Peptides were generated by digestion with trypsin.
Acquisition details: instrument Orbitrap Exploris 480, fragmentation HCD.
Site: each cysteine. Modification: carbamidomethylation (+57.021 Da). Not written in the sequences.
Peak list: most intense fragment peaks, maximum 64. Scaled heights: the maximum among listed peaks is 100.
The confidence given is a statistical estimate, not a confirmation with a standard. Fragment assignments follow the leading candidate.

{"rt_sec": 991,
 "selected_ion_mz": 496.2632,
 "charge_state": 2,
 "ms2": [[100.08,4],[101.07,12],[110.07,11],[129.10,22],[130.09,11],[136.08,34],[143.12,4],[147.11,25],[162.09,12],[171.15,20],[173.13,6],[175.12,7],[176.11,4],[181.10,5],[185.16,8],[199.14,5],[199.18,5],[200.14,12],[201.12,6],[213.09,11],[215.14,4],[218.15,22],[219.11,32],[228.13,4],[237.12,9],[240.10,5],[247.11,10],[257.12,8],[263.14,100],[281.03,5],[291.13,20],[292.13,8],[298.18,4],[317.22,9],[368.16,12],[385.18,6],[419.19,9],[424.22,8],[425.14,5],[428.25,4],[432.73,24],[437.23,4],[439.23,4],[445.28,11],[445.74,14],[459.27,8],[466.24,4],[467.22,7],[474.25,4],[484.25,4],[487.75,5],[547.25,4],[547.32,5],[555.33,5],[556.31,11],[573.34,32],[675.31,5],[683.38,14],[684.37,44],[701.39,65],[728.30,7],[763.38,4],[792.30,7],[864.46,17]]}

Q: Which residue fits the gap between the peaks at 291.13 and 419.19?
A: Observed 128.06, residue mass 128.06, matched to glutamine (Q).

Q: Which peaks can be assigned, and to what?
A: 147.11 -> y1 +K | 218.15 -> y2 +A | 317.22 -> y3 +V | 445.28 -> y4 +Q | 573.34 -> y5 +Q | 701.39 -> y6 +Q | 864.46 -> y7 +Y | 432.73 -> y7^2 | 291.13 -> b2 +[Delta:H(2)C(2)]-TY | 419.19 -> b3 +Q | 547.25 -> b4 +Q | 675.31 -> b5 +Q | 129.10 -> y1-H2O | 130.09 -> y1-NH3 | 200.14 -> y2-H2O | 201.12 -> y2-NH3 | 428.25 -> y4-NH3 | 556.31 -> y5-NH3 | 684.37 -> y6-NH3 | 424.22 -> y7-NH3^2 | 100.08 -> a1 | 263.14 -> a2 | 487.75 -> precursor-NH3^2 | 228.13 -> int. QV | 257.12 -> int. QQ | 292.13 -> int. YQ | 385.18 -> int. QQQ | 484.25 -> int. QQQV | 101.07 -> Imm-Q | 136.08 -> Imm-Y

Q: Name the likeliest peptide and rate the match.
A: [Delta:H(2)C(2)]-TYQQQVAK
Assignment confidence: strong, 85%
Other possibilities: nothing close

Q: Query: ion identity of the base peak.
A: The ion observed at m/z 263.14 is a2. It represents the first 2 residues (TY), charge 1+, minus CO.